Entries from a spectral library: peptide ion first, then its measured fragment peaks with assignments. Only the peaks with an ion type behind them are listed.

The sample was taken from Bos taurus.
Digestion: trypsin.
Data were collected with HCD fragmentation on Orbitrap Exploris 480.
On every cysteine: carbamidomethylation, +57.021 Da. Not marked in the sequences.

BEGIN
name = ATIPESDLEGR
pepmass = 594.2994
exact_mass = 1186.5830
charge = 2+
145.097 4% (a2+),
155.081 8% (b2-H2O+),
173.092 10% (b2+),
175.119 8% (y1+),
199.108 11% (int PE-CO),
227.102 12% (int PE),
232.140 7% (y2+),
268.165 10% (b3-H2O+),
429.160 3% (int PESD),
442.709 5% (y8-H2O++),
451.714 47% (y8++),
474.266 10% (y4+),
508.257 2% (y9++),
589.293 4% (y5+),
676.326 33% (y6+),
787.357 2% (y7-H2O+),
805.368 23% (y7+),
884.411 2% (y8-H2O+),
885.401 3% (y8-NH3+),
902.421 100% (y8+),
1015.505 4% (y9+)
END
Reliability: 99%